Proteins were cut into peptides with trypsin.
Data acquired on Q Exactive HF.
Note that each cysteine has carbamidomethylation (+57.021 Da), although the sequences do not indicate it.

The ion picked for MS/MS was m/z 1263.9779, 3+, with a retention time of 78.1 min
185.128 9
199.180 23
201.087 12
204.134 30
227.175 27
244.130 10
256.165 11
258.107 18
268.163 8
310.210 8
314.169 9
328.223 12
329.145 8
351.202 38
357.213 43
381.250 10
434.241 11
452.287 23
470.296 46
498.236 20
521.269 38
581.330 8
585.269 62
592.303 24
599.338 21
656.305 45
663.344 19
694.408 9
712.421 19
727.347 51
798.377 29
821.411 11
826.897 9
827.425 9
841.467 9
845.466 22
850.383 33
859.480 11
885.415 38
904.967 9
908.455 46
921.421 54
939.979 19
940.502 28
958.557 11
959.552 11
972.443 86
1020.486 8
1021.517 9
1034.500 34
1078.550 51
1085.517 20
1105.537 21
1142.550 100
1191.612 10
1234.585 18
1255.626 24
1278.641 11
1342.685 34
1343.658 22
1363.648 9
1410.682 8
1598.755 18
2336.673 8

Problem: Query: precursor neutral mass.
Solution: 3788.912 Da; that is (m/z − 1.00728) times 3.

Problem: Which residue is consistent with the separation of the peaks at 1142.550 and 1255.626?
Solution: Observed difference: 113.076. Matching residue: leucine or isoleucine (L/I). Residue mass: 113.084.

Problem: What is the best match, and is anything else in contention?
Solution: ILTAALEFVPAHGWTAEAIAEGAQSLGLSSAAASM[+15.9949]FGK
Certainty: 95%
Competing matches: none found

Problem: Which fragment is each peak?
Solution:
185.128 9 AL internal
199.180 23 a2
201.087 12 AE internal
204.134 30 y2
227.175 27 b2
244.130 10 TAA internal
256.165 11 AAL internal
258.107 18 AEG internal
268.163 8 VPA internal
310.210 8 b3-H2O
314.169 9 ALE internal
328.223 12 b3
329.145 8 AEGA internal
351.202 38 y3
357.213 43 LTAA internal
381.250 10 b4-H2O
434.241 11 y4-CH4SO
452.287 23 b5-H2O
470.296 46 b5
498.236 20 y4
521.269 38 y5-CH4SO
581.330 8 ?
585.269 62 y5
592.303 24 y6-CH4SO
599.338 21 ?
656.305 45 y6
663.344 19 y7-CH4SO
694.408 9 b7-H2O
712.421 19 b7
727.347 51 y7
798.377 29 y8
821.411 11 y9-CH4SO
826.897 9 ?
827.425 9 ?
841.467 9 ?
845.466 22 ?
850.383 33 ?
859.480 11 b8
885.415 38 y9
904.967 9 ?
908.455 46 ?
921.421 54 ?
939.979 19 b18++
940.502 28 ?
958.557 11 b9
959.552 11 b9 13C
972.443 86 y10
1020.486 8 ?
1021.517 9 ?
1034.500 34 ?
1078.550 51 y12-CH4SO
1085.517 20 y11
1105.537 21 ?
1142.550 100 y12
1191.612 10 ?
1234.585 18 ?
1255.626 24 y13
1278.641 11 ?
1342.685 34 ?
1343.658 22 ?
1363.648 9 ?
1410.682 8 ?
1598.755 18 ?
2336.673 8 ?

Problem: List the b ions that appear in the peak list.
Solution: b2, b3, b5, b7, b8, b9 and b18.

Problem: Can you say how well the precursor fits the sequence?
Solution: Referenced to the computed m/z of 1263.9767, the error is +0.9 ppm.